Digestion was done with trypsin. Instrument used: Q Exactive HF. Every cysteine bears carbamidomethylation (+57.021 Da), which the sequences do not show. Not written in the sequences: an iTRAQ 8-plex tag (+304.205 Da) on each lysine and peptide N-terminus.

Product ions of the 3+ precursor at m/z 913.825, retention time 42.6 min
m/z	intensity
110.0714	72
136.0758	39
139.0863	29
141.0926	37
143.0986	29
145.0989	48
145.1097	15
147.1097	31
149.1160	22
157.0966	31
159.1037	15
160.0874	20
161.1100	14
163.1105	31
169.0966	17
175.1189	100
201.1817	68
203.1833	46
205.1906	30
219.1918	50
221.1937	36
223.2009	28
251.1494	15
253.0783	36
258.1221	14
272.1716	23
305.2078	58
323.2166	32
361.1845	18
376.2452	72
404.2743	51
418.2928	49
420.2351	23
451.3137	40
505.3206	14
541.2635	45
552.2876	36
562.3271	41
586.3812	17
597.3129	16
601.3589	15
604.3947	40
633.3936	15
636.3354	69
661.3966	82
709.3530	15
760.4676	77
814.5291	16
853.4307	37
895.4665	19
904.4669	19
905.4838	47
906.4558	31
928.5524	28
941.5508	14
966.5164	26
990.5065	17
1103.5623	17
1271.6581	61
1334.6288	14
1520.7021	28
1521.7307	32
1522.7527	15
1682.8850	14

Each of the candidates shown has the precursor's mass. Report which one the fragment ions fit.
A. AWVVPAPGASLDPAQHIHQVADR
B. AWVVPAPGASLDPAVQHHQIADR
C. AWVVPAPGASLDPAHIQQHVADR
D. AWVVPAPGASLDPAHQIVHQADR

Candidate C, AWVVPAPGASLDPAHIQQHVADR. The counts of b and y ions that match are 13 for A, 13 for B, 16 for C and 14 for D.

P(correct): 99%
Interpreted peaks: 110.0714: immonium H, 175.1189: y1, 361.1845: y3, 376.2452: b1, 541.2635: PGASLD internal, 552.2876: y9(2+), 562.3271: b2, 597.3129: y5, 633.3936: a3, 636.3354: y11(2+), 661.3966: b3, 760.4676: b4, 853.4307: y7, 906.4558: y17(2+), 928.5524: b6, 966.5164: y8, 990.5065: y19(2+), 1103.5623: y9, 1271.6581: y11